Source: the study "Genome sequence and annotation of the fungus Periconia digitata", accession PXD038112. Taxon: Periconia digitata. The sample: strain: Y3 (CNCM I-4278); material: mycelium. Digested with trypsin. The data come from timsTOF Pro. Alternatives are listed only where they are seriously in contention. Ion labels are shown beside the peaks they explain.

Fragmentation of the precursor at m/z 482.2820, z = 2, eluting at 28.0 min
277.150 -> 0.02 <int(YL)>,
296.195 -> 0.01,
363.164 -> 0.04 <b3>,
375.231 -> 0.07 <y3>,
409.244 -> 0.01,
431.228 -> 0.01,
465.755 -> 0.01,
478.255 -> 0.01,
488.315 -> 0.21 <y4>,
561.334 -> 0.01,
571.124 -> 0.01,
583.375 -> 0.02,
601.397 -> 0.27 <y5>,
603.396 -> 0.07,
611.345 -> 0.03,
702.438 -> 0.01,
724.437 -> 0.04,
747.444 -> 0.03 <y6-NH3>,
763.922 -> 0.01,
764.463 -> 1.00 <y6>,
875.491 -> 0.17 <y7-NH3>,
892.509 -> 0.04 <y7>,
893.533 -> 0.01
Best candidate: AQYLLSLR
ID confidence: almost certain
PTMs: none; Formula: C44H74N12O12; Calculated monoisotopic mass: 962.5549 Da; Mass error: -5.7 ppm; Bonds covered: 5 of 7; From protein: J domain-containing protein (PDIGIT_LOCUS5128, A0A9W4UAI9); Order not shown by the fragments: S6-R8